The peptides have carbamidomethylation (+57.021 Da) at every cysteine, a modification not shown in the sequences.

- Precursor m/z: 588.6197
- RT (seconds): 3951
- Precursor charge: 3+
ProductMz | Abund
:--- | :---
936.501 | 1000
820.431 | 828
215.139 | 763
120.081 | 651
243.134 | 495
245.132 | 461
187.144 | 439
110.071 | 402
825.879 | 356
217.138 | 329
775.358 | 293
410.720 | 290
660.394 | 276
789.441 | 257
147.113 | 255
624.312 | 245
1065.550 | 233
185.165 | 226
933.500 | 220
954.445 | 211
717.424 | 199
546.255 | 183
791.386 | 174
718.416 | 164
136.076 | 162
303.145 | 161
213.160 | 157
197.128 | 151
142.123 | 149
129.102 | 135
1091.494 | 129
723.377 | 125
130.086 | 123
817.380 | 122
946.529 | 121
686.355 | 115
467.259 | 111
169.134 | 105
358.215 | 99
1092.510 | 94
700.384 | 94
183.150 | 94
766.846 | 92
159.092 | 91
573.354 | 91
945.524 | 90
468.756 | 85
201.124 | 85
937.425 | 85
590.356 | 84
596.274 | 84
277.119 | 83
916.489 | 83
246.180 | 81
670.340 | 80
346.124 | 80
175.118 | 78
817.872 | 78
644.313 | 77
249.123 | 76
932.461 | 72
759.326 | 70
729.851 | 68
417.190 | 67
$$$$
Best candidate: ITSEELHYFVQNHF (firm, 99%)
Modifications: none
Molecular formula: C82H114N20O24
Theoretical neutral mass: 1762.8315 Da
Share of listed intensity explained: 34%
Bonds covered: 8 of 13
Observed mass: 1762.837 Da
Cleavage: one end was not made by the enzyme
Matched peaks:
ion	m/z
Imm-H	110.071
Imm-F	120.081
Imm-Y	136.076
a2	187.144
b2-H2O	197.128
b2	215.139
y2	303.145
internal SEE	346.124
y3	417.190
y8²⁺	546.255
y5	644.313
y12-NH3²⁺	766.846
y12²⁺	775.358
y6	791.386
y13²⁺	825.879
y7-NH3	937.425
y7	954.445
y8	1091.494

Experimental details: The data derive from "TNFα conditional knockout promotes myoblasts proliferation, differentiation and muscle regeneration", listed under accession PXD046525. The biological material was derived from Mus musculus. Experimental condition: material: primary myoblasts; genotype: floxed control (Tnf flox); time: 2 days differentiation; extract: cytoplasmic protein fraction. Peptides were generated by digestion with trypsin. The peptide ions were fragmented by HCD; the mass spectrometer was Orbitrap Exploris 480.